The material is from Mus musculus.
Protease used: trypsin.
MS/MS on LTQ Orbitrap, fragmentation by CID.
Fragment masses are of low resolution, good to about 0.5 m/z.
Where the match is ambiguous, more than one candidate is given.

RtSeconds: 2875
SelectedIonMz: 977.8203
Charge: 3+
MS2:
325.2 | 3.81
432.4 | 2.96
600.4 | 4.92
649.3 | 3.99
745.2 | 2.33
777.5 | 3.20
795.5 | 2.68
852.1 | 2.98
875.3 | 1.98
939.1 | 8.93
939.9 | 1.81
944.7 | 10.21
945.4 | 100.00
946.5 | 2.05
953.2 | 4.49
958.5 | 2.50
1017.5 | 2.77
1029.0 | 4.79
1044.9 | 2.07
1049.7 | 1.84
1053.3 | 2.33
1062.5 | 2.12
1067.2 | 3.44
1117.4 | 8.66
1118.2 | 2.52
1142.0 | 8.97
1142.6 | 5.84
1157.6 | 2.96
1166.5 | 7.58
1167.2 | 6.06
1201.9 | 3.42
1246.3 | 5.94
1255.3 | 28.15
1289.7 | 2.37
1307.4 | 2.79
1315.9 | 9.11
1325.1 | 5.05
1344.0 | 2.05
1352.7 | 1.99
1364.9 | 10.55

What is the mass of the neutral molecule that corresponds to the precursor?
Applying (m/z − 1.00728) × 3 yields 2930.439 Da.

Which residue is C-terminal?
Lysine, K.

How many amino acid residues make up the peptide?
25 residues.

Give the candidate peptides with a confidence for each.
#1 RVS(+79.97)PEPELQLRPYQMEVAQPALDGK (high, 99%)

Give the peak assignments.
[(945.4, "prec-H3PO4+++"), (1255.3, "y22++"), (1364.9, "b23++"), (1315.9, "b23-H3PO4++"), (1142.0, "y20++"), (1117.4, "b19-H3PO4++"), (1246.3, "y22-H2O++"), (600.4, "y6"), (1029.0, "y18++"), (953.2, "b15++"), (649.3, "b5"), (1067.2, "b17++"), (1201.9, "b21-H3PO4++"), (777.5, "b7-H3PO4"), (852.1, "y15++"), (432.4, "y4"), (1157.6, "b19-H2O++"), (1307.4, "b22++"), (1017.5, "b16++"), (1289.7, "y23-H3PO4++"), (875.3, "b7")]